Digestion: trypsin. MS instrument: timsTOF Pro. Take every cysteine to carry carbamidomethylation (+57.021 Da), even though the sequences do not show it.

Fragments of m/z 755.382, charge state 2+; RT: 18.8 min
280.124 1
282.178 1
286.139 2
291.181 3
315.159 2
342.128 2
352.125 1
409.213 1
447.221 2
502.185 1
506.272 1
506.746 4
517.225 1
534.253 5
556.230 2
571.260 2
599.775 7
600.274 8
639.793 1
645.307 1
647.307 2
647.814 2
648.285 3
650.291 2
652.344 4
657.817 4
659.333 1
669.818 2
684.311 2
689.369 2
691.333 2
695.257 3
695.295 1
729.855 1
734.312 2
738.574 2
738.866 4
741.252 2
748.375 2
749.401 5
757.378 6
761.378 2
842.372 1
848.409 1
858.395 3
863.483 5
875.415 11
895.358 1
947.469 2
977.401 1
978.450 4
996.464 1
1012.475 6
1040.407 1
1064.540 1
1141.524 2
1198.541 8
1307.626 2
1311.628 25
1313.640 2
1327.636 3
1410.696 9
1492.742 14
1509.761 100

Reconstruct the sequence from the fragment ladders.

The precursor m/z of 755.382 at charge 2+ translates to a neutral mass of 1508.749 Da.

Here is the y series, read from the C-terminus and starting from water plus a proton (19.018):
y(n) 447.221: +428.203 = a gap, left open
y(n) 534.253: +87.032 = S
y(n) 648.285: +114.032 = N
y(n) 761.378: +113.093 = L/I
y(n) 875.415: +114.037 = N
y(n) 1012.475: +137.060 = H
y(n) 1141.524: +129.049 = E
y(n) 1198.541: +57.017 = G
y(n) 1311.628: +113.087 = L/I
y(n) 1410.696: +99.068 = V
From the final y ion to the whole peptide (MH+): 99.06 = V

Partial sequence: VVLGEHNLNS<gap 428.203>. L = Leu or Ile.

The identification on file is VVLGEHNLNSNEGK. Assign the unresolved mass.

The gap of 428.203 is NEGK, calculated 428.202.
Whole peptide: calculated 1508.758 Da, measured 1508.749.

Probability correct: 0.99
Marked peaks: y4 (447.221); y5 (534.253); y6 (648.285); y7 (761.378); y8 (875.415); y9 (1012.475); y9^2 (506.746); y10 (1141.524); y10^2 (571.260); y11 (1198.541); y11^2 (599.775); y12 (1311.628); y13 (1410.696); b7 (749.401); y5-NH3 (517.225); y8-NH3 (858.395); y12-H2O^2 (647.307); y12-NH3^2 (647.814); b12-NH3^2 (645.307); precursor (1509.761); y11^2 M+1 (600.274)